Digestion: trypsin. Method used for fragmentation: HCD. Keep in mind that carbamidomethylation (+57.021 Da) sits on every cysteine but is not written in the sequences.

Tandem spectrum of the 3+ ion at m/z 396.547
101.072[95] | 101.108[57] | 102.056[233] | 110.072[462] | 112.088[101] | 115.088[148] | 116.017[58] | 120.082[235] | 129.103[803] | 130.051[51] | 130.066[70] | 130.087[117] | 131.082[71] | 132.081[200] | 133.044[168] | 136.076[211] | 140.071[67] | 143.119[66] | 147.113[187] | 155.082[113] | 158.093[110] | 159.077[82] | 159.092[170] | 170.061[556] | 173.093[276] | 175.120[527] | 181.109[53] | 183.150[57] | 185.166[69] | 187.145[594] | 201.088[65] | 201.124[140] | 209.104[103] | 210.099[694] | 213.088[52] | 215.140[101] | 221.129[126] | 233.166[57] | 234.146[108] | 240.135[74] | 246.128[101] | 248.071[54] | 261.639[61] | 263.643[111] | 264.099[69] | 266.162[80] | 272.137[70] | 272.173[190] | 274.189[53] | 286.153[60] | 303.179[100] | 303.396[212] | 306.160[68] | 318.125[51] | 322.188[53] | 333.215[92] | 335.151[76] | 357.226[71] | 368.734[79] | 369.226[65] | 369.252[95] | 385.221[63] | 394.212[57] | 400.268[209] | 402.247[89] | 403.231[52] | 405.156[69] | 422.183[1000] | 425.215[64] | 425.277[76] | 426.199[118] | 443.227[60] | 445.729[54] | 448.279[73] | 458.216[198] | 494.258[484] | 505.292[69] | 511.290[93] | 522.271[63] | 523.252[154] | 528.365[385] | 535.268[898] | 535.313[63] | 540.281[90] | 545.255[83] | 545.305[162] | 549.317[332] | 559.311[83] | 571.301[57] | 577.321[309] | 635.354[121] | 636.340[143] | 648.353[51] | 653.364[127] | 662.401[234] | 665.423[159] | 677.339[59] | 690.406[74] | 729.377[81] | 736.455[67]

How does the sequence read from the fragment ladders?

A neutral mass of 1186.619 Da follows from the precursor at m/z 396.547 with charge 3+.

y ladder as read from the C-terminus, with water plus a proton (19.018) as the base:
y1 175.120: +156.102 = R
y2 335.151: +160.031 = C(+57.02)
y3 422.183: +87.032 = S
y4 535.268: +113.085 = L/I
y5 648.353: +113.085 = L/I
End of the y ladder to MH+: 539.27 = a gap of unknown composition

The b ladder begins at 1.007 (a proton) and is read from the N-terminus:
b? 443.227: +442.220 = a gap of unknown composition
b? 540.281: +97.054 = P
b? 653.364: +113.083 = L/I

Combined: <442.220>PLLSCR. These steps give only the mass of each gap. L stands for leucine or isoleucine, which have the same mass.

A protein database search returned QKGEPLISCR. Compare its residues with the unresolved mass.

Gap 442.220 -> QKGE (442.218)
Whole peptide: calculated 1186.613 Da, measured 1186.619.

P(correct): 99%
Interpreted peaks: y3 (422.183), y4 (535.268), y1 (175.120), Imm-E (102.056), Imm-C(cam) (133.044), b5-NH3 (523.252), b6-NH3 (636.340), b6 (653.364), b6-H2O (635.354), b4-NH3 (426.199), y1-NH3 (158.093), Imm-R-NH3 (112.088), a1 (101.072), b5 (540.281), y2 (335.151), b2-NH3 (240.135), y3-NH3 (405.156), b4-H2O (425.215), b5-H2O (522.271), b5-H2O 2+ (261.639), b4 (443.227), Imm-K (101.108), y2-NH3 (318.125), y5 (648.353)